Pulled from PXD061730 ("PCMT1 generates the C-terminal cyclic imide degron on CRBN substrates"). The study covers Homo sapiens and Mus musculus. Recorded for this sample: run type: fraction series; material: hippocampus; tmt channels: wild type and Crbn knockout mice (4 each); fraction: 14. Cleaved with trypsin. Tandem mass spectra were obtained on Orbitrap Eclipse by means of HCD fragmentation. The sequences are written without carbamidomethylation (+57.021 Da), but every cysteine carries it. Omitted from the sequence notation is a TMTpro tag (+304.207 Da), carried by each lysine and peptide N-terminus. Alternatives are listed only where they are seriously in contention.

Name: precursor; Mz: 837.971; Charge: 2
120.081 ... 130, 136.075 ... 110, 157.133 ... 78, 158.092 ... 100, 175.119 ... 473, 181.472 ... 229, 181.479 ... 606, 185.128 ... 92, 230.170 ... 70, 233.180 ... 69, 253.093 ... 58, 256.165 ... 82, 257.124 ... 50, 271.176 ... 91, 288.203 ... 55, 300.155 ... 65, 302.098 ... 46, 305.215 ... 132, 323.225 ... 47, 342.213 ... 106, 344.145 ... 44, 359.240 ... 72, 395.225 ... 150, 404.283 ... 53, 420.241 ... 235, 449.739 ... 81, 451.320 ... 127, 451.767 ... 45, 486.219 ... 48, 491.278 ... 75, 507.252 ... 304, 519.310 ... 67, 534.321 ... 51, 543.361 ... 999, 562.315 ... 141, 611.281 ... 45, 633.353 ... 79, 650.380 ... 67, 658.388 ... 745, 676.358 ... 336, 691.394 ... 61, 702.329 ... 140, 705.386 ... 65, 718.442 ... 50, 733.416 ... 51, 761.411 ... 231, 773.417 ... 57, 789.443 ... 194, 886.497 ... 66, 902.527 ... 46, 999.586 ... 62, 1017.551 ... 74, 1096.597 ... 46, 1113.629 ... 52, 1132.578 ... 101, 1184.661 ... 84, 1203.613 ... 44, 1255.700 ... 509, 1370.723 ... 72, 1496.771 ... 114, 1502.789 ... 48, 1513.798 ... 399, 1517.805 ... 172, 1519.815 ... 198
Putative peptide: DAANLLN[+0.9840]DALAIR, 99%
Modified residues: deamidation on N7
Theoretical neutral mass: 1673.9273 Da
Bond coverage: 12 of 12
Neutral mass: 1673.927 Da
Fragment annotation: {"y1": 175.12, "y2": 288.20, "y3": 359.24, "y5": 543.36, "y6": 658.39, "y7": 773.42, "y8": 886.50, "y9": 999.59, "y10": 1113.63, "y11": 1184.66, "y12": 1255.70, "b1": 420.24, "b2": 491.28, "b3": 562.32, "b4": 676.36, "b5": 789.44, "b6": 902.53, "b7": 1017.55, "b8": 1132.58, "b9": 1203.61, "y1-NH3": 158.09, "y2-NH3": 271.18, "y3-NH3": 342.21, "y10-NH3": 1096.60, "b11-NH3": 1370.72, "a3": 534.32, "internal AL-CO": 157.13, "internal AL": 185.13, "internal ALA": 256.17, "internal AAN": 257.12, "internal DAL": 300.16, "internal N[+0.9840]DA": 302.10, "internal LN[+0.9840]D": 344.15, "intact tag": 305.22}